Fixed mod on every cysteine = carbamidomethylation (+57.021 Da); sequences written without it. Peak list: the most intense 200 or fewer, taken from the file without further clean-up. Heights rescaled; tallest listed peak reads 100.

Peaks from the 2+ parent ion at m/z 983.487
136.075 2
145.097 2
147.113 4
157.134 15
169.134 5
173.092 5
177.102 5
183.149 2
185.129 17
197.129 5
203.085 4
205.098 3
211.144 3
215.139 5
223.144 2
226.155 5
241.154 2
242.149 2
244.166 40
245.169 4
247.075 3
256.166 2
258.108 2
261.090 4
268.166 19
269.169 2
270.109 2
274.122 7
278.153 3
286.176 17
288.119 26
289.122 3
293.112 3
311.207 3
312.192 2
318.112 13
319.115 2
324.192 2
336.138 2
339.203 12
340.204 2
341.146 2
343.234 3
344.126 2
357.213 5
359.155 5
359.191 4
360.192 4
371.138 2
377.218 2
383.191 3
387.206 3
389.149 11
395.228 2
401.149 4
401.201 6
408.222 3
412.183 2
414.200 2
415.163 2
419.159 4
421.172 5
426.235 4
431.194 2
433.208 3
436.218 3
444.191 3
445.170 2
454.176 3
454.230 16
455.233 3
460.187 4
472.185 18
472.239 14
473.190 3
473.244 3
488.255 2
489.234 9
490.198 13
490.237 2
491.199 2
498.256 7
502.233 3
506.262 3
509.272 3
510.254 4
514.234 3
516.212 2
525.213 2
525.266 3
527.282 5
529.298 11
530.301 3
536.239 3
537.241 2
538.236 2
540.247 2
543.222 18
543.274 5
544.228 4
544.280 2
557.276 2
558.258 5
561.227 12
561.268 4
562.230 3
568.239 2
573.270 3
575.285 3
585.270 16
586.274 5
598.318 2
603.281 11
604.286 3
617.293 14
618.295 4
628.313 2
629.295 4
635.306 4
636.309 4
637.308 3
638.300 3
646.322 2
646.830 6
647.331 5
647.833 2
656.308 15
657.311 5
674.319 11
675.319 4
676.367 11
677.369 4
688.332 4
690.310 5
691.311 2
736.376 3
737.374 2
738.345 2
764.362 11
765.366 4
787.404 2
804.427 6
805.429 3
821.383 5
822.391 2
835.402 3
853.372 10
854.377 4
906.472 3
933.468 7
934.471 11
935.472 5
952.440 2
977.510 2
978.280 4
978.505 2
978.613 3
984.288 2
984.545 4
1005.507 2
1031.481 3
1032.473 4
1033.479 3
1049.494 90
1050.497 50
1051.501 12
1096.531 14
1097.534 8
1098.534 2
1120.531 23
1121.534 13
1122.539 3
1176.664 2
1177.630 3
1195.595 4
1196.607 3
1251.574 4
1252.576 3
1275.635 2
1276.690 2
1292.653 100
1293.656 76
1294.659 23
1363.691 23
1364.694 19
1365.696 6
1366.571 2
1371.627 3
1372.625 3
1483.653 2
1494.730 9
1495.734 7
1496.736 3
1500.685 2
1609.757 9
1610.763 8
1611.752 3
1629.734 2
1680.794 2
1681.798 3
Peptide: ALTADMAPVYEQFGLDPK (very high)
Formula: C89H136N20O28S
Calculated monoisotopic mass: 1964.9554 Da
Matched intensity: 59%
Bond coverage: 15 of 17
Protein's organism: Synechocystis sp.
Neutral mass: 1964.959 Da
Peak identities: 147.113 [y1], 244.166 [y2], 359.191 [y3], 529.298 [y5], 676.367 [y6], 804.427 [y7], 933.468 [y8], 1096.531 [y9], 1195.595 [y10], 1292.653 [y11], 646.830 [y11^2+], 1363.691 [y12], 1494.730 [y13], 1609.757 [y14], 1680.794 [y15], 185.129 [b2], 286.176 [b3], 357.213 [b4], 472.239 [b5], 603.281 [b6], 674.319 [b7], 226.155 [y2-H2O], 787.404 [y7-NH3], 1275.635 [y11-NH3], 268.166 [b3-H2O], 339.203 [b4-H2O], 454.230 [b5-H2O], 585.270 [b6-H2O], 656.308 [b7-H2O], 157.134 [a2], 575.285 [a6], 646.322 [a7], 145.097 [int(TA-CO)], 169.134 [int(PV-CO)], 173.092 [int(TA)], 177.102 [int(FG-CO)], 197.129 [int(PV)], 203.085 [int(MA)], 205.098 [int(FG)], 215.139 [int(LT)], 247.075 [int(DM)], 258.108 [int(EQ)], 270.109 [int(TAD-H2O)], 288.119 [int(TAD)], 293.112 [int(YE)], 318.112 [int(ADM)], 360.192 [int(PVY)], 383.191 [int(GLDP)], 389.149 [int(ADMA)], 401.201 [int(LTAD)], 415.163 [int(DMAP)], 419.159 [int(TADM)], 421.172 [int(YEQ)], 433.208 [int(FGLD)], 489.234 [int(PVYE)], 568.239 [int(YEQF)], 617.293 [int(PVYEQ)], 764.362 [int(PVYEQF)], 136.075 [Imm-Y], 245.169 [y2 isotope], 269.169 [b3-H2O isotope], 289.122 [int(TAD) isotope], 319.115 [int(ADM) isotope], 340.204 [b4-H2O isotope], 455.233 [b5-H2O isotope], 473.244 [b5 isotope], 490.237 [int(PVYE) isotope], 530.301 [y5 isotope], 586.274 [b6-H2O isotope], 604.286 [b6 isotope], 618.295 [int(PVYEQ) isotope], 647.331 [y11^2+ isotope], 647.833 [y11^2+ 2nd isotope], 657.311 [b7-H2O isotope], 675.319 [b7 isotope], 677.369 [y6 isotope], 765.366 [int(PVYEQF) isotope], 805.429 [y7 isotope], 1097.534 [y9 isotope], 1098.534 [y9 2nd isotope], 1196.607 [y10 isotope], 1293.656 [y11 isotope], 1294.659 [y11 2nd isotope], 1364.694 [y12 isotope], 1365.696 [y12 2nd isotope], 1495.734 [y13 isotope], 1496.736 [y13 2nd isotope], 1610.763 [y14 isotope], 1681.798 [y15 isotope]

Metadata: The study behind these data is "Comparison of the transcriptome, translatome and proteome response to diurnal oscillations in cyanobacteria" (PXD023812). organism=Synechocystis sp. PCC 6803 substr. GT-I. The sample: strain: PCC 6803 substrain GT-I; material: cells; medium: BG-11; setting: turbidostat photobioreactor, artificial day-night light regime, 7% CO2. Proteins were subjected to digestion with trypsin. Fragmentation: HCD; instrument: Q Exactive HF.